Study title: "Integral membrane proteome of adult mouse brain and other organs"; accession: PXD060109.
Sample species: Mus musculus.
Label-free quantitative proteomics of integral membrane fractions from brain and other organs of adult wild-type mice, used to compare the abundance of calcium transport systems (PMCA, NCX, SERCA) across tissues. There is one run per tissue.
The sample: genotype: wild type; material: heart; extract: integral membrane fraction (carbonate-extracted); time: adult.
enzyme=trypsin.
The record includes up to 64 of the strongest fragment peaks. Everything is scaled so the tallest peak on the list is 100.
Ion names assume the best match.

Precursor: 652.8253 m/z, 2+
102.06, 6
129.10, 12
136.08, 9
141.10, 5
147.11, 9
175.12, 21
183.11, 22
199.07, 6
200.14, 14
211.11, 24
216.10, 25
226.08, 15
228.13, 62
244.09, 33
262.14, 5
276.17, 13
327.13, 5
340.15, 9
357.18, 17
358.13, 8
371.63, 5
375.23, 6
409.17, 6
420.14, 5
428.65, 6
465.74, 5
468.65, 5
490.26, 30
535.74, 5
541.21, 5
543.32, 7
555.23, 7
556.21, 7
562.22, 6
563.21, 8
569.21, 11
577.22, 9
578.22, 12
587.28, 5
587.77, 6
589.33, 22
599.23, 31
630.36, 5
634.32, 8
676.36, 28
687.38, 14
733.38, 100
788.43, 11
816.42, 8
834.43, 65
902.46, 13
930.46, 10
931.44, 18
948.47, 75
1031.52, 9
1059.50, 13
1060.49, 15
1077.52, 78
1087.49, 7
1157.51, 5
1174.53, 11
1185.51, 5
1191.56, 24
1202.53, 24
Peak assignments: imm(E) 102.06 | y1+ 175.12 | a2+ 200.14 | b2-NH3+ 211.11 | int(NT) 216.10 | int(NE-H2O) 226.08 | b2+ 228.13 | int(NE) 244.09 | y2+ 276.17 | b3+ 357.18 | int(NEN) 358.13 | y3+ 375.23 | y9-H2O++ 465.74 | y4+ 490.26 | b5-NH3+ 555.23 | y11-H2O++ 587.28 | y11-NH3++ 587.77 | y5+ 589.33 | y6+ 676.36 | y7+ 733.38 | y8-H2O+ 816.42 | y8+ 834.43 | y9-H2O+ 930.46 | y9-NH3+ 931.44 | y9+ 948.47 | y10-H2O+ 1059.50 | y10-NH3+ 1060.49 | y10+ 1077.52 | y11-NH3+ 1174.53 | y11+ 1191.56
Proposed sequence: INENTGSVS(+27.99)VTR
Estimated confidence: fairly confident
Mods: formylation on S9
Molecular formula: C52H89N17O22
Calculated monoisotopic mass: 1303.6368 Da
Mass error: -0.6 ppm
Neutral mass: 1303.636 Da